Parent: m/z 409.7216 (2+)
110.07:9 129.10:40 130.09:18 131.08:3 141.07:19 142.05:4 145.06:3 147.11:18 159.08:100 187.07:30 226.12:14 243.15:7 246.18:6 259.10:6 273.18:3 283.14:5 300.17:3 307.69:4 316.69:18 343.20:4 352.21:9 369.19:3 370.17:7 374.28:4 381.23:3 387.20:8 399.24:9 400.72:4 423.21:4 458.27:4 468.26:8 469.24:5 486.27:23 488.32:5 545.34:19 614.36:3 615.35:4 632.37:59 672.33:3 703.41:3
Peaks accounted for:
- a2, 159.08
- y6, 632.37
- y1-H2O, 129.10
- b2, 187.07
- y5, 545.34
- y1, 147.11
- y1-NH3, 130.09
- y6²⁺, 316.69
- internal GNKV, 399.24
- y7²⁺, 352.21
- internal SGNK, 387.20
- internal NK, 243.15
- internal SGN, 259.10
- y2, 246.18
- y4, 488.32
- y3, 374.28
- y6-NH3, 615.35
- precursor-H2O²⁺, 400.72
- y6-H2O²⁺, 307.69
- y7-H2O²⁺, 343.20
- internal GNK, 300.17
- y7, 703.41
- b7, 672.33
- internal SG, 145.06
- y6-H2O, 614.36
- y5²⁺, 273.18
Top candidate: DASGNKVK 90%
Mods: none | Elemental formula: C33H59N11O13 | Theoretical neutral mass: 817.4294 Da | Intensity explained: 78% | Bond coverage: 7 of 7 | Protein: Phosphoglycerate kinase 1 (PGK1, P00558) | Residues: 134-141 | Species: Homo sapiens | Neutral mass: 817.429 Da

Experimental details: The sample was prepared from Homo sapiens. Sample details: material: cell line; strain: IOSE397. The proteins were cleaved with trypsin. MS/MS fragmentation: HCD.